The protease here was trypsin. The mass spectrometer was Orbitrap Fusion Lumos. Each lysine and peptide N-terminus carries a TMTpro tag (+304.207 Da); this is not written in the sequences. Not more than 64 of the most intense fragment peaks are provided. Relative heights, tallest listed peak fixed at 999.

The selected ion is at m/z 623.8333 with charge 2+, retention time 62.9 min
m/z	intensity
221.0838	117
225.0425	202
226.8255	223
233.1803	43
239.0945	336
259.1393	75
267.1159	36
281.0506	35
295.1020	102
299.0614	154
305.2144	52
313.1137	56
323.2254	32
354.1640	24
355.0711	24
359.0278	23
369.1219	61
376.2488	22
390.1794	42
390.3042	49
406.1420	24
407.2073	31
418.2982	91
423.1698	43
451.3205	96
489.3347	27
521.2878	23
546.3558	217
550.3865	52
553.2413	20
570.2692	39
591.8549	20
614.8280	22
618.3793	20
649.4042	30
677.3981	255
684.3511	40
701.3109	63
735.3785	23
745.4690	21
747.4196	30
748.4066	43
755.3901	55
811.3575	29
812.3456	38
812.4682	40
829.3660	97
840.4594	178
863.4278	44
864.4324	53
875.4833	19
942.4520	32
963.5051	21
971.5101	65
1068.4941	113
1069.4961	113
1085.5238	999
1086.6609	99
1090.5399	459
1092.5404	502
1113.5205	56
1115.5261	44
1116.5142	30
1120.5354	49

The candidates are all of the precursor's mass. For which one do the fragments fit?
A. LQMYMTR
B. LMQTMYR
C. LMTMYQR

The answer is A. The counts of b and y ions that match are 9 for A, 4 for B and 2 for C.

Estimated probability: 99%
Labelled peaks: 259.14 is y2-NH3; 305.21 is whole tag; 390.18 is y3-NH3; 390.30 is a1; 407.21 is y3; 418.30 is b1; 423.17 is QMY internal; 546.36 is b2; 553.24 is y4-NH3; 570.27 is y4; 614.83 is precursor-H2O++; 649.40 is a3; 677.40 is b3; 701.31 is y5; 811.36 is y6-H2O; 812.35 is y6-NH3; 812.47 is a4; 829.37 is y6; 840.46 is b4; 971.51 is b5